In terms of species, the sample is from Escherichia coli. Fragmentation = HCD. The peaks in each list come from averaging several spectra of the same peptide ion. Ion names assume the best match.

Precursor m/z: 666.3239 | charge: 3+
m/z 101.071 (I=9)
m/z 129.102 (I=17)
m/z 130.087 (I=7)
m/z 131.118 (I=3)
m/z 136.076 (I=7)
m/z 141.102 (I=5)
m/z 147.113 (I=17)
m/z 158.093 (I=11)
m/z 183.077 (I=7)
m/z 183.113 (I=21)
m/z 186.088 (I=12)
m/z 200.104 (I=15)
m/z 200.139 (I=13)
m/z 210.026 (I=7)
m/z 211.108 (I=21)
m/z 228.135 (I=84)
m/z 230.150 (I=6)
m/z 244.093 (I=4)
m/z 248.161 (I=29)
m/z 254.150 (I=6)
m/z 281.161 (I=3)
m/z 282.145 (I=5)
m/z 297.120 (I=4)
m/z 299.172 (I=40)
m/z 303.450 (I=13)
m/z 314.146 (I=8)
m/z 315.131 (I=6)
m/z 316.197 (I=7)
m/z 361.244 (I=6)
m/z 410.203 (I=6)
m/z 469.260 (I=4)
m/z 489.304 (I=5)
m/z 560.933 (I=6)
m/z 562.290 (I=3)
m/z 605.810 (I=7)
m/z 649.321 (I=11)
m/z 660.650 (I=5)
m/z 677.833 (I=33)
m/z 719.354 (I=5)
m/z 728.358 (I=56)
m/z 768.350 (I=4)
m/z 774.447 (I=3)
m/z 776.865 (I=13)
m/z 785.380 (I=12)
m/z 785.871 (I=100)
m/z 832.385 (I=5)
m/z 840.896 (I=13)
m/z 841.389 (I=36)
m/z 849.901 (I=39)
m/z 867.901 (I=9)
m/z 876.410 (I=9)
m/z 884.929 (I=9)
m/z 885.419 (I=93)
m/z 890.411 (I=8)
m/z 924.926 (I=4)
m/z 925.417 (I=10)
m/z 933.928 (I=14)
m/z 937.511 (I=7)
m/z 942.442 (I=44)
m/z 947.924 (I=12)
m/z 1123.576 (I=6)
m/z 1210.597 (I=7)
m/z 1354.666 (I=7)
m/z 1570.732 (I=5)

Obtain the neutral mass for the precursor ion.
M = (m/z − 1.00728) × 3 = 1995.950 Da.

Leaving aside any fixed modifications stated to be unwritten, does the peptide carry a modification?
Yes, modified as follows: deamidation on N5.

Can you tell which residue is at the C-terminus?
K, that is, lysine.

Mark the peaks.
{"y14^2+": 785.871, "y16^2+": 885.419, "b2": 228.135, "y13^2+": 728.358, "y17^2+": 942.442, "b3": 299.172, "y15^2+": 849.901, "y15-NH3^2+": 841.389, "y12^2+": 677.833, "y2": 248.161, "b2-NH3": 211.108, "y1": 147.113, "y1-H2O": 129.102, "int AQ": 200.104, "y17-NH3^2+": 933.928, "a2": 200.139, "y15-H2O^2+": 840.896, "y14-H2O^2+": 776.865, "int NA": 186.088, "y11^2+": 649.321, "int NA-CO": 158.093, "Q immonium": 101.071, "y16-H2O^2+": 876.410, "int NAQ": 314.146, "y1-NH3": 130.087, "Y immonium": 136.076, "y12": 1354.666, "y7": 937.511, "y10": 1210.597, "y10^2+": 605.810, "y9": 1123.576, "b4-NH3": 410.203, "y3": 361.244, "y2-H2O": 230.150, "int AQN(+0.98)": 315.131, "precursor-NH3^3+": 660.650, "y13-H2O^2+": 719.354, "y14": 1570.732, "y4": 489.304, "b3-NH3": 282.145, "y7^2+": 469.260, "int QN(+0.98)": 244.093, "b3-H2O": 281.161, "y9^2+": 562.290, "y6": 774.447}

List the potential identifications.
INAQN(+0.98)TGSSGEYREQITK, 99%

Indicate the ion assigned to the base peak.
The ion y14^2+ gives the peak at m/z 785.871; it corresponds to the last 14 residues (NTGSSGEYREQITK), charge 2+.

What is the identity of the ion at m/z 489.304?
Ion y4 is the peak at m/z 489.304: the last 4 residues (QITK), charge 1+.

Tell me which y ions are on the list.
y1, y2, y3, y4, y6, y7, y9, y10, y11, y12, y13, y14, y15, y16 and y17.